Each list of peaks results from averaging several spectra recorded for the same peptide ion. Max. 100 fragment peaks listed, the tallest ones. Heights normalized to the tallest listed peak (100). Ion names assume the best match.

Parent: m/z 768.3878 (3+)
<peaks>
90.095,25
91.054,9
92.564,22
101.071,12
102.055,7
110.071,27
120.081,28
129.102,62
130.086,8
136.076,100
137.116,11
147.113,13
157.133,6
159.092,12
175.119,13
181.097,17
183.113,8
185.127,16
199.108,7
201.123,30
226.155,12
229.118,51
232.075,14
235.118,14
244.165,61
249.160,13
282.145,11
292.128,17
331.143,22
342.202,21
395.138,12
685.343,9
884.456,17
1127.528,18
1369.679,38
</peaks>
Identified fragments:
m/z 147.113: y1 +K
m/z 244.165: y2 +P
m/z 884.456: y8
m/z 1369.679: y12
m/z 685.343: y12++
m/z 229.118: b2 +ID
m/z 342.202: b3 +L
m/z 129.102: y1-H2O
m/z 130.086: y1-NH3
m/z 226.155: y2-H2O
m/z 201.123: a2
m/z 181.097: int PT-H2O
m/z 199.108: int PT
m/z 232.075: int QC
m/z 292.128: int YQ
m/z 331.143: int QCV
m/z 395.138: int YQC
m/z 101.071: immonium Q
m/z 136.076: immonium Y
m/z 159.092: immonium W
Proposed peptide: IDLYQCVVPTTWNASPRDPK
Confidence in the match: 0.90
Molecular formula: C103H159N27O31S
Monoisotopic mass: 2302.1416 Da
Explained intensity: 70%
Source protein: Hydrogenase-1 large chain (hyaB, P0ACD8)
Position in protein: 523-542
Protein's organism: Escherichia coli
Residues the ladder does not order: I1-D2, Y4-V8, P9-W12, N13-D18

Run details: Biological source: Escherichia coli. Fragmentation method: HCD.